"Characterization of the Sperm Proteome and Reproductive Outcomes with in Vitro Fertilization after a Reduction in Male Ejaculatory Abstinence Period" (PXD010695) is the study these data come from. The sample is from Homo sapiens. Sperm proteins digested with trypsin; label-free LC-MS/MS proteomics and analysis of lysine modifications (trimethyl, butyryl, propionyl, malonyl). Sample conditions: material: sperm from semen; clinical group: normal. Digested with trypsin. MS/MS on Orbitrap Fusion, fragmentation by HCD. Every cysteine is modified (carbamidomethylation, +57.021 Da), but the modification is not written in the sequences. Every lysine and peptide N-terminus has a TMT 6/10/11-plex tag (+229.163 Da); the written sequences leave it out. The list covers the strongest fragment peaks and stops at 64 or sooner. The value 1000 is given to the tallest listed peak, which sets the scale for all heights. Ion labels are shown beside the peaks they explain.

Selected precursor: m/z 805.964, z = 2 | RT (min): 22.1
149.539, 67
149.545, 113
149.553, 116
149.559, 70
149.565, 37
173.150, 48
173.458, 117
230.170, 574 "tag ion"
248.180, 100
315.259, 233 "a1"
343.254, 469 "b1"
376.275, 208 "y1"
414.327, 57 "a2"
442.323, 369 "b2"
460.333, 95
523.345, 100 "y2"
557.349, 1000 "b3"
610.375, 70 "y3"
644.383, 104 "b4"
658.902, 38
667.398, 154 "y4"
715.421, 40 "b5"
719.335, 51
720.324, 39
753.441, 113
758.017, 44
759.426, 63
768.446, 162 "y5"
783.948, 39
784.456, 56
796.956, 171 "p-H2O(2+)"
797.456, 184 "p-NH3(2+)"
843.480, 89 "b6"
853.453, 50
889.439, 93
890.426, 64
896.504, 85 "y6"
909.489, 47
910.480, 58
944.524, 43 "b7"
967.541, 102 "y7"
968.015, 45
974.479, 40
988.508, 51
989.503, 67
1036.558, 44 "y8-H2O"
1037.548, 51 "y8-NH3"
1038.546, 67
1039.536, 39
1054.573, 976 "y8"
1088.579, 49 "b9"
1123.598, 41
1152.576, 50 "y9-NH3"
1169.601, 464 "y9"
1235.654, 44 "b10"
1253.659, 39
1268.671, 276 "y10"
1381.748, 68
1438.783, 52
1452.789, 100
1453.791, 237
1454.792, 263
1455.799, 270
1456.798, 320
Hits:
1. IVN(deam)SAQTGSFK - 0.99
Mods: deamidation on N3
Elemental formula: C66[13C]8H121N15[15N]2O22
Matched intensity: 66%
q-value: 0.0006
Protein match: ATP synthase F(0) complex subunit g, mitochondrial (ATP5MG, O75964)
Species: Homo sapiens
Measured neutral mass: 1609.913 Da
Order not fixed by the main ion series: none